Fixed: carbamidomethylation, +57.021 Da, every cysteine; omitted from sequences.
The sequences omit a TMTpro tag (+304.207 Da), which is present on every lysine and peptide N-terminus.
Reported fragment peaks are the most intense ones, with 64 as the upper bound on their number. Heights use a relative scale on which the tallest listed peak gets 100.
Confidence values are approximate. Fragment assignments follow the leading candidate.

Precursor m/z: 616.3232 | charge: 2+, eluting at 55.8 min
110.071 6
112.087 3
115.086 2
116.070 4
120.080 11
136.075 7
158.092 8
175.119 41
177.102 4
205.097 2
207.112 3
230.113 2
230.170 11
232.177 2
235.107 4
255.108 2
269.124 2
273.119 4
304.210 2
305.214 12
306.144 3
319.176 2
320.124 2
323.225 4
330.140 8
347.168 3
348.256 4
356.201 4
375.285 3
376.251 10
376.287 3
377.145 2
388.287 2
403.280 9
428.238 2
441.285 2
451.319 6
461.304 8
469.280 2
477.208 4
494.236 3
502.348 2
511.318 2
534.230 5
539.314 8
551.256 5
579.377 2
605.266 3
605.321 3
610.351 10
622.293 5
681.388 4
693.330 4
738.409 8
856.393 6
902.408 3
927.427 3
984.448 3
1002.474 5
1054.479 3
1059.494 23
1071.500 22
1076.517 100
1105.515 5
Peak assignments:
* 175.119 = y1+ +R
* 347.168 = y3+ +GD
* 494.236 = y4+ +F
* 551.256 = y5+ +G
* 622.293 = y6+ +A
* 693.330 = y7+ +A
* 856.393 = y8+ +Y
* 376.251 = b1+ +A
* 539.314 = b2+ +Y
* 610.351 = b3+ +A
* 681.388 = b4+ +A
* 738.409 = b5+ +G
* 158.092 = y1-NH3+
* 273.119 = y2-NH3+
* 330.140 = y3-NH3+
* 477.208 = y4-NH3+
* 534.230 = y5-NH3+
* 605.266 = y6-NH3+
* 348.256 = a1+
* 511.318 = a2+
* 306.144 = int YAA
* 320.124 = int FGD
* 377.145 = int GFGD
* 112.087 = R-NH3 immonium
* 120.080 = F immonium
* 136.075 = Y immonium
* 305.214 = intact tag
Candidate peptides:
* AYAAGFGDR | 99%
Modifications: only the fixed ones
Molecular formula: C49[13C]7H83N13[15N]2O16
Calculated monoisotopic mass: 1230.6318 Da
Precursor error: +0.1 ppm
Share of listed intensity explained: 41%
Backbone bonds with an ion: 7 of 8
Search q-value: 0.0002
Protein: Tenascin (Tnc, Q80YX1)
Residues: 1951-1959
Stretches of unproven order: G7-D8

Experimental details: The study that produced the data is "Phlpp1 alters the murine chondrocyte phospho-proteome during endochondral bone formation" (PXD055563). Sample source (organism): Mus musculus. The peptides come from proteins digested with trypsin. Spectra from Orbitrap Fusion Lumos.